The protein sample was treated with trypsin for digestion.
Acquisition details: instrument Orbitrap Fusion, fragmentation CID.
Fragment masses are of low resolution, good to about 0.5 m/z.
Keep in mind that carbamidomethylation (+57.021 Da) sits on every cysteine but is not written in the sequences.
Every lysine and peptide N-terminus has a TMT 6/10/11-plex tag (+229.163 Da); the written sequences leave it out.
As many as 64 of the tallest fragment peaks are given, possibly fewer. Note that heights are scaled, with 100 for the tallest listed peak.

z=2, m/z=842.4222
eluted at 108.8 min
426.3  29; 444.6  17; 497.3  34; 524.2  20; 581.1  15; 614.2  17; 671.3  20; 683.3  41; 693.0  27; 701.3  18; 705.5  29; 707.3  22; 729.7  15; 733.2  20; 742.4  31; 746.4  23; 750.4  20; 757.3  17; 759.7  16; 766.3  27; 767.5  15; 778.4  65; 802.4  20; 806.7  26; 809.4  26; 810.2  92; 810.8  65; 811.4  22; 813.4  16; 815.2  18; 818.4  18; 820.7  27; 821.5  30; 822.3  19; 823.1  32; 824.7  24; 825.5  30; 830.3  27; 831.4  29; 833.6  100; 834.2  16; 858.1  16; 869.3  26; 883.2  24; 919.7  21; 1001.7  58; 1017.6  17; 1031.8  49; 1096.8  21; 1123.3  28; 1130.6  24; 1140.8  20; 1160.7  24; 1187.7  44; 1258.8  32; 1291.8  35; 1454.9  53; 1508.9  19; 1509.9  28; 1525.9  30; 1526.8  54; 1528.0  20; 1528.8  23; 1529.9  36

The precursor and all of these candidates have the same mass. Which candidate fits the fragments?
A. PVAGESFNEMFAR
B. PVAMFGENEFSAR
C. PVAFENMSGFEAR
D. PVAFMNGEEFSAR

A. Matching the b and y ions to the spectrum gives 13 for A, 5 for B, 5 for C and 5 for D.

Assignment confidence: firm
Fragment annotation:
b2+: 426.3
b3+: 497.3
y4+: 524.2
b5+: 683.3
y6-NH3+: 750.4
precursor-H2O++: 833.6
y8+: 1001.7
b8+: 1031.8
y9+: 1130.6
b9+: 1160.7
y10+: 1187.7
y11+: 1258.8
b10+: 1291.8
b12+: 1509.9